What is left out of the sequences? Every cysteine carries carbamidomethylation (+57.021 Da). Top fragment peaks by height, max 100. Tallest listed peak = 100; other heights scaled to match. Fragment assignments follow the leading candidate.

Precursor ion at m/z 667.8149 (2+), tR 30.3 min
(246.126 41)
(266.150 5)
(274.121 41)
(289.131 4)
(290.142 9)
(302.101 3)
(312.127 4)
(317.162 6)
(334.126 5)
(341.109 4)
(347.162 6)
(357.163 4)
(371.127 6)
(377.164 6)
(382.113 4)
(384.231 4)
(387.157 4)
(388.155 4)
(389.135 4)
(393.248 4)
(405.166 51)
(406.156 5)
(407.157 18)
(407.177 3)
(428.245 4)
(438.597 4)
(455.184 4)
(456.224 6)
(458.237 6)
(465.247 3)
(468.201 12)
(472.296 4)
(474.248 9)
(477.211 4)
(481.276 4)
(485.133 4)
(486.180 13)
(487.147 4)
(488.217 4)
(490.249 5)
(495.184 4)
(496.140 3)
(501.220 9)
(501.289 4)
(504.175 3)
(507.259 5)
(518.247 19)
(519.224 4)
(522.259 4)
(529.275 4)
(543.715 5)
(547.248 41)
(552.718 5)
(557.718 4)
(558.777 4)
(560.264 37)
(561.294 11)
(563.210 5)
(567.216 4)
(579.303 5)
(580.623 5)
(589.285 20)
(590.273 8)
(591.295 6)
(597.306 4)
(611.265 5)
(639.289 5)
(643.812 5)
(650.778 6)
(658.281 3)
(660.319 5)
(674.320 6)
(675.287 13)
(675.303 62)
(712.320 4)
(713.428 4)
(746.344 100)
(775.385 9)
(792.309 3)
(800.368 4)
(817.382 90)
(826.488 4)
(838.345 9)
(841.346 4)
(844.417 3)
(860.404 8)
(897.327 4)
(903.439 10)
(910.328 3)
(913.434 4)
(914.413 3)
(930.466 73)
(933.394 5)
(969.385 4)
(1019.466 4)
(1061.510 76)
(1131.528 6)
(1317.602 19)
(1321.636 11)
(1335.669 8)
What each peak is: 290.142 y_2, 347.162 y_3, 547.248 y_5, 675.303 y_6, 746.344 y_7, 817.382 y_8, 930.466 y_9, 1061.510 y_10, 274.121 b_2, 405.166 b_3, 518.247 b_4, 589.285 b_5, 660.319 b_6, 658.281 y_6-NH3, 800.368 y_8-NH3, 913.434 y_9-NH3, 522.259 y_10-H2O^2+, 387.157 b_3-H2O, 246.126 a_2, 377.164 a_3, 490.249 a_4, 302.101 internal EGD
Possible sequences: {"CLMLAAQAEGDR": 0.99}
Mods: only the fixed ones
Molecular formula: C53H91N17O19S2
Calculated monoisotopic mass: 1333.6119 Da
Mass error: +2.5 ppm
Bonds covered: 8 of 11

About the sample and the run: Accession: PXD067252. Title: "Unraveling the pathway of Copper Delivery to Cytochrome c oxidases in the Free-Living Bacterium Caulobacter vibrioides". The biological material was derived from Caulobacter vibrioides NA1000. Recorded for this sample: strain: NA1000; material: whole cells. Cleavage enzyme: trypsin. Data acquired on timsTOF Pro.